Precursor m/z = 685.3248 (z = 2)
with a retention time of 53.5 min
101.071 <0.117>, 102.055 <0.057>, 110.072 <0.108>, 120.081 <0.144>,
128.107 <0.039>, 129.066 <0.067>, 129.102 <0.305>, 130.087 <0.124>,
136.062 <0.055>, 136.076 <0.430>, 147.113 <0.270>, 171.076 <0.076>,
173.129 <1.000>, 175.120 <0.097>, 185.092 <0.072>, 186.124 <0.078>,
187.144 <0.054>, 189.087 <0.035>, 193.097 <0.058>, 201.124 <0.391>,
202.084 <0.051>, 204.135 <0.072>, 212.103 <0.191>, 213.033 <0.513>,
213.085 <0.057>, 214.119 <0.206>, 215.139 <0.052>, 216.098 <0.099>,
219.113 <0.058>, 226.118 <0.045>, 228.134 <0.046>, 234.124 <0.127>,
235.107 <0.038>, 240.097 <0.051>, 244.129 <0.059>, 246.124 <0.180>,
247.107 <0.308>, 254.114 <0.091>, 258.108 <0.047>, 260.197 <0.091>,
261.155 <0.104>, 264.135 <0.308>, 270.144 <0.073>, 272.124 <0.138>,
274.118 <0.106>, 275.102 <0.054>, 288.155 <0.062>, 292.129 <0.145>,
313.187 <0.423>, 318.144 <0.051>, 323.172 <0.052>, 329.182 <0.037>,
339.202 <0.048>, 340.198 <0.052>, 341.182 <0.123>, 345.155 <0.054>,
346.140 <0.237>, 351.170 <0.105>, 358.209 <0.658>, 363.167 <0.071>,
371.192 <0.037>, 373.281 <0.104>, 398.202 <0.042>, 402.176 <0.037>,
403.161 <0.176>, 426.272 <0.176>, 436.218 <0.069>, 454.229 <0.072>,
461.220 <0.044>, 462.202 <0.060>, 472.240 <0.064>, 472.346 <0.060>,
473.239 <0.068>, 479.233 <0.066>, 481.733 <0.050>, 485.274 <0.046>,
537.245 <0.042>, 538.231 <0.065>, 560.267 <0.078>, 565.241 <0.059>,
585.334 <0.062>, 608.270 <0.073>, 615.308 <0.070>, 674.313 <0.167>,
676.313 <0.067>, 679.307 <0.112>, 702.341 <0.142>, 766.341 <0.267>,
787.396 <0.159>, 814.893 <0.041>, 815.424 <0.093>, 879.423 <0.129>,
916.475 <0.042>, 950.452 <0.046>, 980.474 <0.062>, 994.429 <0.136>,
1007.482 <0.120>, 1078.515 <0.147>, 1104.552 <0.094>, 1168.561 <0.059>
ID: QYAGYLNSDPNK (confidence 0.99)
Theoretical neutral mass: 1368.6310 Da | Intensity explained: 37% | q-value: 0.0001 | Species: Caenorhabditis elegans
Fragment ions: a1 = 101.071, y1-H2O = 129.102, y1-NH3 = 130.087, immonium Y = 136.076, y1 = 147.113, y2-NH3 = 244.129, y2 = 261.155, a2 = 264.135, b2-H2O = 274.118, b2-NH3 = 275.102, b2 = 292.129, y3-H2O = 340.198, y3-NH3 = 341.182, b3-H2O = 345.155, b3-NH3 = 346.140, y3 = 358.209, b3 = 363.167, b4-H2O = 402.176, b4-NH3 = 403.161, y4 = 473.239, y5 = 560.267, b5-H2O = 565.241, y6 = 674.313, p-H2O^2 = 676.313, b6-NH3 = 679.307, y7 = 787.396, y8 = 950.452, b9-H2O = 994.429, y9 = 1007.482, y10 = 1078.515

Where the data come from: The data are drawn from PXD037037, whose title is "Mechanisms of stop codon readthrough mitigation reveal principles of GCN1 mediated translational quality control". Species listed for the study: Caenorhabditis elegans and Homo sapiens. The proteins had been digested by trypsin. MS/MS on Q Exactive HF, fragmentation by HCD.